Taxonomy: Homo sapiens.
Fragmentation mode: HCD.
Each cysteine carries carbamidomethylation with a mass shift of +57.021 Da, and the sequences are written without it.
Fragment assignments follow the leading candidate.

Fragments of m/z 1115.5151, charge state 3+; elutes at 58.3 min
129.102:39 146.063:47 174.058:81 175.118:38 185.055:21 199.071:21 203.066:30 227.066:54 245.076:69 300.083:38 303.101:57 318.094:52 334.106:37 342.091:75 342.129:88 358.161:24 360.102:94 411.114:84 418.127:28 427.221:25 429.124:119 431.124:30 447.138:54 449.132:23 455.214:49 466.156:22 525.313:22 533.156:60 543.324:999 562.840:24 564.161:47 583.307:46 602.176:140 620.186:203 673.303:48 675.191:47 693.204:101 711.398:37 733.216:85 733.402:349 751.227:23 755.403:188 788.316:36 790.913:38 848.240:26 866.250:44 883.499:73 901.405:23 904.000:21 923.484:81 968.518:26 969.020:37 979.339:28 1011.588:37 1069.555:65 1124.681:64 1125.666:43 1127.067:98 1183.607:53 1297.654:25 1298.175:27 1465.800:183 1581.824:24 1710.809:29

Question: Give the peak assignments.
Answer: 175.118 -> y1+, 543.324 -> y5+, 755.403 -> y7+, 883.499 -> y8+, 1011.588 -> y9+, 1124.681 -> y10+, 562.840 -> y10++, 1465.800 -> y13+, 733.402 -> y13++, 790.913 -> y14++, 904.000 -> y16++, 968.518 -> y17++, 1069.555 -> y19++, 1127.067 -> y20++, 1183.607 -> y21++, 1297.654 -> y23++, 174.058 -> b1+, 303.101 -> b2+, 418.127 -> b3+, 533.156 -> b4+, 620.186 -> b5+, 751.227 -> b6+, 866.250 -> b7+, 979.339 -> b8+, 525.313 -> y5-H2O+, 602.176 -> b5-H2O+, 733.216 -> b6-H2O+, 848.240 -> b7-H2O+, 146.063 -> a1+, 185.055 -> int DS-H2O, 203.066 -> int DS, 227.066 -> int ED-H2O, 245.076 -> int ED, 300.083 -> int DDS-H2O, 318.094 -> int DDS, 334.106 -> int DSM, 342.091 -> int EDD-H2O, 342.129 -> int DPE, 358.161 -> int DEL, 360.102 -> int EDD, 447.138 -> int EDDS, 449.132 -> int DDSM, 455.214 -> int LDPE, 583.307 -> int PEDLK, 711.398 -> int PEDLKK, 969.020 -> y17++ M+1

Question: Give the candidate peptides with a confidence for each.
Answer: [+42.0106]-MEDDSMDLIDSDELLDPEDLKKPDPASLR (near certain, 99%)

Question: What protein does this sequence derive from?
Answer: Anamorsin (CIAPIN1, Q6FI81), residues 205 to 233.

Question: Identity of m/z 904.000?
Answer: The identity of the m/z 904.000 peak is y16++: the last 16 residues (LLDPEDLKKPDPASLR), charge 2+.

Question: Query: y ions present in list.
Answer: y1, y5, y7, y8, y9, y10, y13, y14, y16, y17, y19, y20, y21 and y23.